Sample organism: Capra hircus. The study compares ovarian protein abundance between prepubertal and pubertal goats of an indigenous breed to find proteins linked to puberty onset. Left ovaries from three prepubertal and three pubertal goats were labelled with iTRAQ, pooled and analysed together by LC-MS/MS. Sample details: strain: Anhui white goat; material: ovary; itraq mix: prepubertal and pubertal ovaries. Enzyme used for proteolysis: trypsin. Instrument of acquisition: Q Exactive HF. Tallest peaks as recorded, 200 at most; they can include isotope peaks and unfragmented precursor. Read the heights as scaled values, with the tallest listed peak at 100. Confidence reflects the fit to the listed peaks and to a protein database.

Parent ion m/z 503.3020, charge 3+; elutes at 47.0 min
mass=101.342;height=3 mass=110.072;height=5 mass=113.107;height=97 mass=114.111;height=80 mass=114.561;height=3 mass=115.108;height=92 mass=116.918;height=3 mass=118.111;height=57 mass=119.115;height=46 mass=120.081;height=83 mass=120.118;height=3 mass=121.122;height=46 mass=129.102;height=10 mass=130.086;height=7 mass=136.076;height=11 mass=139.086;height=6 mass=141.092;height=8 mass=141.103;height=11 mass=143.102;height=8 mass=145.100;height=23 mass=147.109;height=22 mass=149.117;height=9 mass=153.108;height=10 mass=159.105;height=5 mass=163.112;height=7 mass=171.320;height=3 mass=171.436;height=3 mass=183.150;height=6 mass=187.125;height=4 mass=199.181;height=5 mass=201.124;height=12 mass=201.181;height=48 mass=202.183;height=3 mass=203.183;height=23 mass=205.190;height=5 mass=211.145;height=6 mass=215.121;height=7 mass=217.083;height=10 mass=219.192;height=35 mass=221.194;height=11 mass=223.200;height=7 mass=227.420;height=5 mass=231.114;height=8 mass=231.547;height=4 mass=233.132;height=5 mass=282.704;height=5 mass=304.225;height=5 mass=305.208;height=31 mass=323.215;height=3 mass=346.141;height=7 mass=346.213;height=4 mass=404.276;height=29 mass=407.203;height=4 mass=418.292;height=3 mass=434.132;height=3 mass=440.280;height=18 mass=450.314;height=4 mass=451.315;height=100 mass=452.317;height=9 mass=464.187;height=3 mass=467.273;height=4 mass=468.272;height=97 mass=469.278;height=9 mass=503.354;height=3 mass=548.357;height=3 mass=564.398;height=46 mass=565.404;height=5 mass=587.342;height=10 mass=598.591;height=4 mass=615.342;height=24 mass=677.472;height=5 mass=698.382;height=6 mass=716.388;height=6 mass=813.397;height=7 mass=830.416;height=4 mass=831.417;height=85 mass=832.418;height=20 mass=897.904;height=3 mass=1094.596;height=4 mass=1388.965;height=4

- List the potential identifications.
  #1 (itraq8)-YFTDIIK(itraq8) (probable)

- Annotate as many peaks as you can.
  451.315 y1 +K(itraq8), 564.398 y2 +I, 282.704 y2^2+, 677.472 y3 +I, 468.272 b1 +(itraq8)-Y, 615.342 b2 +F, 716.388 b3 +T, 831.417 b4 +D, 698.382 b3-18, 813.397 b4-18, 440.280 a1, 587.342 a2, 136.076 immonium Y, 305.208 whole tag, 113.107 reporter, 114.111 reporter, 115.108 reporter, 118.111 reporter, 119.115 reporter, 120.118 reporter, 121.122 reporter, 452.317 y1 M+1, 469.278 b1 M+1, 565.404 y2 M+1, 832.418 b4 M+1

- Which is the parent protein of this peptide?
  Calpain-5 (A0A8C2P372), residues 333 to 339 (not unique: other genes encoding it, 1).